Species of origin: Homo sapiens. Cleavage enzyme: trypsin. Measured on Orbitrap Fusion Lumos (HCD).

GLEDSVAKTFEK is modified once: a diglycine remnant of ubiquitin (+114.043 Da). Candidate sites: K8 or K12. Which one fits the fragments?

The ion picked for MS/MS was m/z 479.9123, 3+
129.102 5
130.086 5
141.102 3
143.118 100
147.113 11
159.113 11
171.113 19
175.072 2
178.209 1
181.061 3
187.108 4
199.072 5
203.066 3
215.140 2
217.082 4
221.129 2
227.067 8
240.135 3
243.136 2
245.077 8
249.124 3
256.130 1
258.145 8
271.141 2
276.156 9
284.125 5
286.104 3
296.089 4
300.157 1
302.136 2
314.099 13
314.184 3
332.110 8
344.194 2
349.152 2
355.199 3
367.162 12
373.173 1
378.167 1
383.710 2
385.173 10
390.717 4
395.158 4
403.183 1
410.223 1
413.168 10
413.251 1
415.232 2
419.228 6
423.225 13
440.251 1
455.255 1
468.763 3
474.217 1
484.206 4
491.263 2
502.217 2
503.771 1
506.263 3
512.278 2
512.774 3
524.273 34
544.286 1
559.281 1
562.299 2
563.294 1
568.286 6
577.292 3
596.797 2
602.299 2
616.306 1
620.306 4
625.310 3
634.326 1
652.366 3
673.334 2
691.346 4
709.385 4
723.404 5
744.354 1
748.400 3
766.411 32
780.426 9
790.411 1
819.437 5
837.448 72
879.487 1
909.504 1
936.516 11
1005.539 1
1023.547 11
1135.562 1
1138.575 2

So it is K8: GLEDSVAK[+114.0429]TFEK. Looking at y(1) at 147.113, y(3) at 423.225 and y(4) at 524.273, the match is with K8, not with K12.

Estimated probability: 99%
Ions assigned: 129.102 (y(1)-H2O), 130.086 (y(1)-NH3), 143.118 (a(2)), 147.113 (y(1)), 159.113 (int. SV-CO), 171.113 (b(2)), 175.072 (int. DS-CO), 187.108 (int. SV), 203.066 (int. DS), 215.140 (int. LE-CO), 217.082 (int. ED-CO), 221.129 (int. TF-CO), 227.067 (int. ED-H2O), 243.136 (int. LE), 245.077 (int. ED), 249.124 (int. TF), 258.145 (y(2)-H2O), 276.156 (y(2)), 284.125 (int. DSV-H2O), 300.157 (b(3)), 302.136 (int. DSV), 314.099 (int. EDS-H2O), 314.184 (int. AK[+114.0429]), 332.110 (int. EDS), 344.194 (int. K[+114.0429]T), 373.173 (int. DSVA), 378.167 (int. TFE), 383.710 (y(5)++), 410.223 (y(6)-H2O++), 413.251 (int. VAK[+114.0429]), 415.232 (int. AK[+114.0429]T), 419.228 (y(6)++), 423.225 (y(3)), 468.763 (y(7)++), 474.217 (a(5)), 484.206 (b(5)-H2O), 491.263 (int. K[+114.0429]TF), 502.217 (b(5)), 506.263 (y(4)-H2O), 512.278 (y(8)++), 524.273 (y(4)), 562.299 (int. AK[+114.0429]TF), 620.306 (int. K[+114.0429]TFE), 625.310 (y(10)-H2O++), 748.400 (y(5)-H2O), 766.411 (y(5)), 819.437 (y(6)-H2O), 837.448 (y(6)), 936.516 (y(7)), 1005.539 (y(8)-H2O), 1023.547 (y(8)), 1138.575 (y(9))